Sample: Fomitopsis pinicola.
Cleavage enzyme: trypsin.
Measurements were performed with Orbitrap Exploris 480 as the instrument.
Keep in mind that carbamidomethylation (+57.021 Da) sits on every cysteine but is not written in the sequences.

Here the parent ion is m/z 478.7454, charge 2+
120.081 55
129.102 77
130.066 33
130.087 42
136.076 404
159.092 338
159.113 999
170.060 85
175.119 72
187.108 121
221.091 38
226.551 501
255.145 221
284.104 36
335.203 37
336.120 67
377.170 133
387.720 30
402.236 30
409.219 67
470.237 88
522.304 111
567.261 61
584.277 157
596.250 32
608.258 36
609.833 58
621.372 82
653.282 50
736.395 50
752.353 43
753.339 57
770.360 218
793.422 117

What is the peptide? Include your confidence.
YGDVIYAR, 0.99

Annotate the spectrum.
immonium Y at 136.076, y1 at 175.119, b2 at 221.091, b3 at 336.120, y3 at 409.219, precursor-NH3^2+ at 470.237, y4 at 522.304, y5 at 621.372, y6 at 736.395, y7 at 793.422

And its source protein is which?
Cytochrome P450 (DAEQUDRAFT_745220, A0A165QEL1, Daedalea quercina), residues 77 to 84 (shared; other genes: 2).

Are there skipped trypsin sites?
There are none.